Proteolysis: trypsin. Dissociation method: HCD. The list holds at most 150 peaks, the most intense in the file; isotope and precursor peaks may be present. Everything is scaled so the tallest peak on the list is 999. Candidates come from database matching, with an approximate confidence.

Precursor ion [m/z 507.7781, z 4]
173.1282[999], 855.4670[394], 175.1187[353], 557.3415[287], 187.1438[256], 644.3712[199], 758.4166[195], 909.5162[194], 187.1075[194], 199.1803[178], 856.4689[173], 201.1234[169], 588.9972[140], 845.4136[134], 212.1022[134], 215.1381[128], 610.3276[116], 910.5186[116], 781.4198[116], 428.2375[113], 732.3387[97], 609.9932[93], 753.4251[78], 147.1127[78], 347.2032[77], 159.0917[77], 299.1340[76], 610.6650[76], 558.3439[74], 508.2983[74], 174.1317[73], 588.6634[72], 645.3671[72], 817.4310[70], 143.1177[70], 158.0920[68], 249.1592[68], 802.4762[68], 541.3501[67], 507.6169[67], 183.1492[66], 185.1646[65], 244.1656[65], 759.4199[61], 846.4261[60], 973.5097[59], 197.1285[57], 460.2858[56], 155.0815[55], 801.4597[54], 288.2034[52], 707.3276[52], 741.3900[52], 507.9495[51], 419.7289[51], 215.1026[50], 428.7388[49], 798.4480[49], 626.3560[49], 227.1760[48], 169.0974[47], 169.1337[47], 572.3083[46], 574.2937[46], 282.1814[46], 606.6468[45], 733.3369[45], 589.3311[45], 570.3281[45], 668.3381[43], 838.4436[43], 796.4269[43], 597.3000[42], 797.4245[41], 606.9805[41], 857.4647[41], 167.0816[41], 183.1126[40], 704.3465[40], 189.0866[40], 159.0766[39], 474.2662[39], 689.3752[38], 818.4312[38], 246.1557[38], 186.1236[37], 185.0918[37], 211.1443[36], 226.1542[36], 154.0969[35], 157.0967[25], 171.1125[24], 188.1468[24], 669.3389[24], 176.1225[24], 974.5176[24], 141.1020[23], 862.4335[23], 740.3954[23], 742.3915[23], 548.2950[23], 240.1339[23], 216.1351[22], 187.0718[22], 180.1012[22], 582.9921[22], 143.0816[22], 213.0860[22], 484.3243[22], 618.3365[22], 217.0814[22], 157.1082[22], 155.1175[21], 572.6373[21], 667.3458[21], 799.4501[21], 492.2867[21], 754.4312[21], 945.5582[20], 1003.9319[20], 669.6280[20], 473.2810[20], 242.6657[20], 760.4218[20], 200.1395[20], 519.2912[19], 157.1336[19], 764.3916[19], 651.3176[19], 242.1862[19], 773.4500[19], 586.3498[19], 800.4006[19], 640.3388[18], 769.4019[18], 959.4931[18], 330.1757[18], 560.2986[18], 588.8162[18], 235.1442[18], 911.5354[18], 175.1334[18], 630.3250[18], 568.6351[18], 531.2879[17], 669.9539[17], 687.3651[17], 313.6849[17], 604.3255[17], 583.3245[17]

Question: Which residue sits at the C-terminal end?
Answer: Arginine, symbol R.

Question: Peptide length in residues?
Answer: Number of residues: 18.

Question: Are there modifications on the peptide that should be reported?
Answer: Yes. On the peptide: oxidation on M4.

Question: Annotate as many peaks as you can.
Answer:
157.0967: internal SP-CO
157.1082: y1-H2O
158.0920: y1-NH3
159.0766: internal DA-CO
167.0816: internal SP-H2O
173.1282: a2
174.1317: a2 M+1
175.1187: y1
175.1334: a2 M+2
176.1225: y1 M+1
183.1126: b2-H2O
183.1492: internal PL-CO
185.0918: internal SP
187.0718: internal DA
187.1438: internal LT-CO
188.1468: internal LT-CO M+1
197.1285: internal LT-H2O
199.1803: internal LL-CO
201.1234: b2
211.1443: internal PL
212.1022: internal PN
215.1381: internal LT
226.1542: internal KP
227.1760: internal LL
242.1862: internal LK
246.1557: y2
299.1340: internal PNS
313.6849: y6-H2O^2
330.1757: y3-NH3
347.2032: y3
419.7289: y8-NH3^2
428.2375: y8^2
428.7388: y8^2 M+1
460.2858: y4
492.2867: y9^2
557.3415: y5
558.3439: y5 M+1
609.9932: y16^3
610.3276: y16^3 M+1
610.6650: y16^3 M+2
626.3560: y6-H2O
644.3712: y6
741.3900: y7-NH3
742.3915: y7-NH3 M+1
758.4166: y7
759.4199: y7 M+1
760.4218: y7 M+2
838.4436: y8-NH3
855.4670: y8
856.4689: y8 M+1
857.4647: y8 M+2

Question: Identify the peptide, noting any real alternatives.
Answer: SLLM(+15.99)ERDALKPNSPLTAR
Estimated probability: 0.99

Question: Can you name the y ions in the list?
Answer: y1, y2, y3, y4, y5, y6, y7, y8, y9 and y16.